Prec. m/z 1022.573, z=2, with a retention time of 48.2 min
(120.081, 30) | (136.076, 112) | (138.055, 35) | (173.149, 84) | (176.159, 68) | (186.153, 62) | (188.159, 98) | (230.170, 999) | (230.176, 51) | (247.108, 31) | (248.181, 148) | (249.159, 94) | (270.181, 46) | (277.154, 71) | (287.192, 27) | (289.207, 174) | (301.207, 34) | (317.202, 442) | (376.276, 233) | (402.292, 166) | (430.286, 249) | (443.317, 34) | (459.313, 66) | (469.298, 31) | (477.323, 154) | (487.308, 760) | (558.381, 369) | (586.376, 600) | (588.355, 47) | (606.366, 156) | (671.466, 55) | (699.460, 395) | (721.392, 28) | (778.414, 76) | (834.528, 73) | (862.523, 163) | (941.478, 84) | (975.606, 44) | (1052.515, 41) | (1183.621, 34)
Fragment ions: y1 +K[TMT6plex] 376.276, y2 +T 477.323, y3 +E 606.366, y4 +D 721.392, y5 +G 778.414, y6 +Y 941.478, b1 +[TMT6plex]-S 317.202, b2 +L 430.286, b3 +G 487.308, b4 +V 586.376, b5 +L 699.460, b6 +Y 862.523, b7 +L 975.606, y3-H2O 588.355, y7-NH3 1052.515, b3-H2O 469.298, a1 289.207, a2 402.292, a3 459.313, a4 558.381, a5 671.466, a6 834.528, internal LY-CO 249.159, internal LGV 270.181, internal LY 277.154, imm Y 136.076, whole tag 230.170
Leading candidate: [TMT6plex]-SLGVLYLQYGDETK[TMT6plex] (99%)
Formula: C88[13C]8H152N18[15N]2O28
Calculated mass: 2043.1294 Da
Intensity explained: 89%
Precursor neutral mass: 2043.131 Da
Residues whose order the peaks leave open: none

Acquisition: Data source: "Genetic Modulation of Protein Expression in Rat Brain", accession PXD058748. Organism(s): Rattus norvegicus. Conditions of this sample: material: whole brain. The digestion used trypsin. Data were collected with HCD fragmentation on Orbitrap Fusion.